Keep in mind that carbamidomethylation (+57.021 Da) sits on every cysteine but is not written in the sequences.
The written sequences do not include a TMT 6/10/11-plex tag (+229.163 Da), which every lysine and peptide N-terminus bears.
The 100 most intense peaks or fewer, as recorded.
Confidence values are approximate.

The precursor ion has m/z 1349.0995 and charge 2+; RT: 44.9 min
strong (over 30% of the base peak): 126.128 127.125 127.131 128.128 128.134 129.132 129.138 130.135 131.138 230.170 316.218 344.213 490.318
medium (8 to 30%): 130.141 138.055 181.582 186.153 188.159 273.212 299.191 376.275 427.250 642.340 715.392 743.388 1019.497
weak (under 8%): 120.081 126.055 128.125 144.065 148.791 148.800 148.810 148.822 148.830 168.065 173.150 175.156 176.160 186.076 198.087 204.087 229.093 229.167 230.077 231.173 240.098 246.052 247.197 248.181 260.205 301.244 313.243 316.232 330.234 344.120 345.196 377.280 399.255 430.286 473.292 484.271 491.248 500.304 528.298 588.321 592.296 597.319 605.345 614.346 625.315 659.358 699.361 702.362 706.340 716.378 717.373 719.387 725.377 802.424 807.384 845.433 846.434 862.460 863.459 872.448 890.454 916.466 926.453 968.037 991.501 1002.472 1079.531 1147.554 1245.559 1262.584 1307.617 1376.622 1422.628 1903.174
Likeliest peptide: NM(ox)TNTFEQDNNYNM(ox)NDNK
Match confidence: 99%
PTMs: oxidation on M2 and oxidation on M14; Precursor mass error: -0.1 ppm; Matched intensity: 77%; Bond coverage: 9 of 17; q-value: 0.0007; Species: Plasmodium falciparum
Explained peaks: y1 = 376.275, y2 = 490.318, y3 = 605.345, y4 = 719.387, b1 = 344.213, b2 = 491.248, b3 = 592.296, b4 = 706.340, b5 = 807.384, y2-NH3 = 473.292, y3-NH3 = 588.321, y4-NH3 = 702.362, y5-CH4SO = 802.424, y6-CH4SO = 916.466, y7-CH4SO = 1079.531, y9-CH4SO = 1307.617, b2-CH4SO = 427.250, b3-CH4SO = 528.298, b4-CH4SO = 642.340, b5-CH4SO = 743.388, b6-CH4SO = 890.454, b7-CH4SO = 1019.497, b8-CH4SO = 1147.554, b9-CH4SO = 1262.584, b10-CH4SO = 1376.622, a1 = 316.218, internal DNN = 344.120, immonium F = 120.081, cleaved tag = 230.170, reporter = 126.128, reporter = 127.125, reporter = 127.131, reporter = 128.125, reporter = 128.128, reporter = 128.134, reporter = 129.132, reporter = 129.138, reporter = 130.135, reporter = 130.141, reporter = 131.138, cleaved tag iso1 = 231.173, y1 iso1 = 377.280

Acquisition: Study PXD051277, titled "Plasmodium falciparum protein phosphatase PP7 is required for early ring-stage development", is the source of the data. Species sampled: Plasmodium falciparum 3D7. Sample details: strain: 3D7 DiCre PP7-HA:loxP; material: schizonts (saponin-lysed parasite pellet); medium: RPMI 1640 with Albumax II in human erythrocytes; extract: SMOAC phosphopeptide enrichment, basic reversed-phase fractionation; tmt channels: vehicle (DMSO) vs rapamycin-induced PP7 disruption, 5 each; fraction: fraction 4. Proteins were cut into peptides with trypsin. Fragmentation: HCD; instrument: Orbitrap Eclipse.